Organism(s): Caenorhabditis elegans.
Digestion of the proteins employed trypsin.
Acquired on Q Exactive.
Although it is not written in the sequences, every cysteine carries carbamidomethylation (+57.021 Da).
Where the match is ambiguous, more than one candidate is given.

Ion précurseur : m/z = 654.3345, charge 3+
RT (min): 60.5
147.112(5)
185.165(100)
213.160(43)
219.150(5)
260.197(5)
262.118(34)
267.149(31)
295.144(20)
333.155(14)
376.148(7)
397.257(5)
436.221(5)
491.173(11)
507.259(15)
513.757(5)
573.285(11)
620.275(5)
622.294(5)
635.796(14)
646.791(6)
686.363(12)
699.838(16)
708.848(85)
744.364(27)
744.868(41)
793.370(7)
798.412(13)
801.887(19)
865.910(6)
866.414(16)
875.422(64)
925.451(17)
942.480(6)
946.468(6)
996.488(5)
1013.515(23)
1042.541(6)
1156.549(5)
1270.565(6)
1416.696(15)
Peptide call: IVFNAPYDDKHTYHIK
Est. probability: 0.90
Modified residues: none | Molecular formula: C92H133N23O25 | Calculated mass: 1959.9843 Da | Intensity explained: 61% | Backbone bonds with an ion: 7 of 15 | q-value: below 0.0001 | Measured neutral mass: 1959.982 Da
Fragment annotation:
m/z 147.112: y1
m/z 185.165: a2
m/z 213.160: b2
m/z 260.197: y2
m/z 262.118: internal FN
m/z 333.155: internal FNA
m/z 376.148: internal PYD
m/z 397.257: y3
m/z 491.173: internal PYDD
m/z 573.285: b10-18^2+
m/z 699.838: y11-18^2+
m/z 708.848: y11^2+
m/z 744.364: y12^2+
m/z 744.868: y12^2+ isotope
m/z 798.412: y6
m/z 865.910: y14-18^2+
m/z 866.414: y14-17^2+
m/z 1416.696: y11